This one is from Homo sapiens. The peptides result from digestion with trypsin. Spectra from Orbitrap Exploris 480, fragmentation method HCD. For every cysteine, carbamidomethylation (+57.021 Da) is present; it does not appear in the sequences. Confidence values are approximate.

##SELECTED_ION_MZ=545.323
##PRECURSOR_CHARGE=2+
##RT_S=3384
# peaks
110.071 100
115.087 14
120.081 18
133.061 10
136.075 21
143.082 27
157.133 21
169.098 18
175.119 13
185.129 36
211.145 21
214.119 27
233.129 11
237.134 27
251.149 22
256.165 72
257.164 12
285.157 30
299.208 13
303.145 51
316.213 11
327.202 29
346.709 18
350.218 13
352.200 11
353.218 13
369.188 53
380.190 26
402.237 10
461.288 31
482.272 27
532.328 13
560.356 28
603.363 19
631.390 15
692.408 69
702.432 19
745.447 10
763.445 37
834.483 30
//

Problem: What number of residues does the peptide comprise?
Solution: It has 11 residues.

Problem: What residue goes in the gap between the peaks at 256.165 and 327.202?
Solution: The peaks are 71.037 apart, matching alanine (A) with residue mass 71.037.

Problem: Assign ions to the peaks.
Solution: {"y(1)+": 133.061, "y(3)+": 369.188, "y(4)+": 482.272, "y(6)+": 692.408, "y(6)++": 346.709, "y(7)+": 763.445, "y(8)+": 834.483, "b(2)+": 143.082, "b(3)+": 256.165, "b(4)+": 327.202, "y(2)-H2O+": 214.119, "a(2)+": 115.087, "a(4)+": 299.208, "int(AI-CO)": 157.133, "int(AP)": 169.098, "int(AI)": 185.129, "int(PI)": 211.145, "int(HV)": 237.134, "int(LH)": 251.149, "int(LHV)": 350.218, "int(IAAP)": 353.218, "int(PILH)": 461.288, "int(PILHV)": 560.356, "imm(H)": 110.071}

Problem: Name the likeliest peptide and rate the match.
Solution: AAIAAPILHVN - 0.99

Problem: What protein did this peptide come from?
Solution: Glutathione hydrolase 5 proenzyme (GGT5, P36269), residues 515 to 525.